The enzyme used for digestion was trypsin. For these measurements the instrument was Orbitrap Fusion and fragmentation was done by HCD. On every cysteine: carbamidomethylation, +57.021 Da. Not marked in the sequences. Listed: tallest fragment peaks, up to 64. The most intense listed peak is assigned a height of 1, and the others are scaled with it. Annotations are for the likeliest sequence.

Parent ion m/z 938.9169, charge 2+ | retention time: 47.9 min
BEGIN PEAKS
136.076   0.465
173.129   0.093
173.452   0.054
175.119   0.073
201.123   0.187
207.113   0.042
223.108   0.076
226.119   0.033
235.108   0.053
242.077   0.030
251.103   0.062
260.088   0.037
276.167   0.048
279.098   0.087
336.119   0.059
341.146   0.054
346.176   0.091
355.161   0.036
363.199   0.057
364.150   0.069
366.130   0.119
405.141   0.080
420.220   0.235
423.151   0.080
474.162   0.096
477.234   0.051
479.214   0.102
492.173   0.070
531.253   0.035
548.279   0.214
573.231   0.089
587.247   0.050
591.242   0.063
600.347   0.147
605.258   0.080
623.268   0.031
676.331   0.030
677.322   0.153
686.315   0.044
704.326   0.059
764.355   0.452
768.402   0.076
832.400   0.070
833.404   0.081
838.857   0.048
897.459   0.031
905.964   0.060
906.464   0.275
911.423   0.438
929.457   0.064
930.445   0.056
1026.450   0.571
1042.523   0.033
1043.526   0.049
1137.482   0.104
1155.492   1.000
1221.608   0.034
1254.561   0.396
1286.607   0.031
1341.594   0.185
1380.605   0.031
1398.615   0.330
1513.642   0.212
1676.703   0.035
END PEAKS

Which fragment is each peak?
| m/z | ion |
|---|---|
| 175.119 | y1 +R |
| 276.167 | y2 +T |
| 363.199 | y3 +S |
| 420.220 | y4 +G |
| 548.279 | y5 +Q |
| 677.322 | y6 +E |
| 764.355 | y7 +S |
| 911.423 | y8 +F |
| 1026.450 | y9 +D |
| 1155.492 | y10 +E |
| 1254.561 | y11 +V |
| 1341.594 | y12 +S |
| 1398.615 | y13 +G |
| 1513.642 | y14 +D |
| 1676.703 | y15 +Y |
| 838.857 | y15++ |
| 201.123 | b2 +LS |
| 479.214 | b4 +YD |
| 623.268 | b6 +GS |
| 531.253 | y5-NH3 |
| 1137.482 | y10-H2O |
| 1380.605 | y13-H2O |
| 346.176 | b3-H2O |
| 605.258 | b6-H2O |
| 704.326 | b7-H2O |
| 173.129 | a2 |
| 223.108 | internal SY-CO |
| 242.077 | internal DGS-H2O |
| 251.103 | internal SY |
| 260.088 | internal DGS |
| 279.098 | internal YD |
| 336.119 | internal YDG |
| 366.130 | internal SYD |
| 423.151 | internal SYDG |
| 136.076 | imm. Y |

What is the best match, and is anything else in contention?
1. LSYDGSVEDFSEQGSTR, 99%
Probably mixed in: AYELLSHDIPTGTPM[Oxidation]GR, 2+, precursor 937.46. Ions: b2 235.108, b3 364.150, b4 477.234, y8 832.400, b9 1042.523